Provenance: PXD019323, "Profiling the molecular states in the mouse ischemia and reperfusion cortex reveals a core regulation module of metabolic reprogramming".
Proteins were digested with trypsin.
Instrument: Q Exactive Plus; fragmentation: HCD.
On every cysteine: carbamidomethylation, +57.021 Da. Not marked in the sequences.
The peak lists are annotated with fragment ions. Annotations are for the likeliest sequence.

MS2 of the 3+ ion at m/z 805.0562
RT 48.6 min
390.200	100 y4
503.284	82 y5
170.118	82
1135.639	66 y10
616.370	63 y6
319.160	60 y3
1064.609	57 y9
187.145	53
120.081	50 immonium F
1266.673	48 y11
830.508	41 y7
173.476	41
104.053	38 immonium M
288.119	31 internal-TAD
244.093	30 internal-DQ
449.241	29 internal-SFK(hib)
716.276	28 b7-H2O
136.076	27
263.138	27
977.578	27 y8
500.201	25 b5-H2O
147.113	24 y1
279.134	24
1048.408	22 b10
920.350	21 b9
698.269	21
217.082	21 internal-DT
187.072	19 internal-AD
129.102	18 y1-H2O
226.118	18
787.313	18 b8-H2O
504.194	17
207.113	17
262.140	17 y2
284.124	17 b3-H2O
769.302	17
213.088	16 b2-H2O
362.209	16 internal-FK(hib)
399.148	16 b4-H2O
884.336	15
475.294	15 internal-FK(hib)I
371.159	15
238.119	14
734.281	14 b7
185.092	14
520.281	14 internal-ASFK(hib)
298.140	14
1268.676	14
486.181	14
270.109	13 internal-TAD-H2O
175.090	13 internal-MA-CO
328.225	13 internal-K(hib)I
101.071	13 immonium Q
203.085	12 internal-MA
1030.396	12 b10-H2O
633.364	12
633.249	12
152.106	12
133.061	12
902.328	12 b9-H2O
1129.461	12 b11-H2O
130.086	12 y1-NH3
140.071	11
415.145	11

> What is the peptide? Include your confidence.
ETADTDTADQVMASFK(hib)ILAGDK
Estimated probability: 90%

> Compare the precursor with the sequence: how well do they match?
m/z (calc) = 805.0528; error = +4.2 ppm.